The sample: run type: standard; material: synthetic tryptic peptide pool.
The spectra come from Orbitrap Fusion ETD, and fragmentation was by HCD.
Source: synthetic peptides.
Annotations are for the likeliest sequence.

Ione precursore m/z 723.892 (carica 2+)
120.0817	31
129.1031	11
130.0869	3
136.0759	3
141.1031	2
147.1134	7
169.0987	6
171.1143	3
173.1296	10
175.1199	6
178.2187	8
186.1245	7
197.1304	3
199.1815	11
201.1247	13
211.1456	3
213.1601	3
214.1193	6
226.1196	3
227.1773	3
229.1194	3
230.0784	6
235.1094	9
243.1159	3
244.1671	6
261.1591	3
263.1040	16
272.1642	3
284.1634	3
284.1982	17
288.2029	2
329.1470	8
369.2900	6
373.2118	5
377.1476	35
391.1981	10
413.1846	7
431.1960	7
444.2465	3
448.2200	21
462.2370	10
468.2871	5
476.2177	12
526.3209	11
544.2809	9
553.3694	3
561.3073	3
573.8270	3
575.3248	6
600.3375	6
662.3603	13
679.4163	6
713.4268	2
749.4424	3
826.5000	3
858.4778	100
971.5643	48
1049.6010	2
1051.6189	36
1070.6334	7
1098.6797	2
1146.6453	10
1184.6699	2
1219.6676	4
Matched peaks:
- y1 +K, 147.1134
- y3 +FD(-18.01), 391.1981
- y4 +A, 462.2370
- y5 +L, 575.3248
- y6 +S, 662.3603
- y8 +PV, 858.4778
- y9 +L, 971.5643
- y10 +V, 1070.6334
- y11 +N, 1184.6699
- b2 +FD, 263.1040
- b3 +N, 377.1476
- b4 +V, 476.2177
- y1-H2O, 129.1031
- y1-NH3, 130.0869
- y2-H2O, 226.1196
- a2, 235.1094
- a4, 448.2200
- int SL-CO, 173.1296
- int NV-CO, 186.1245
- int PV, 197.1304
- int SL, 201.1247
- int LP, 211.1456
- int VL, 213.1601
- int NV, 214.1193
- int DN, 230.0784
- int SLA, 272.1642
- int PVS, 284.1634
- int DNV, 329.1470
- int PVSLA, 468.2871
- F immonium, 120.0817
Potential peptides:
  FDNVLPVSLAFD(-18.01)K (high, 90%)
Modifications: dehydration on D12
Elemental formula: C69H103N15O19
Matched intensity: 67%
Bonds covered: 9 of 12
Precursor neutral mass: 1445.769 Da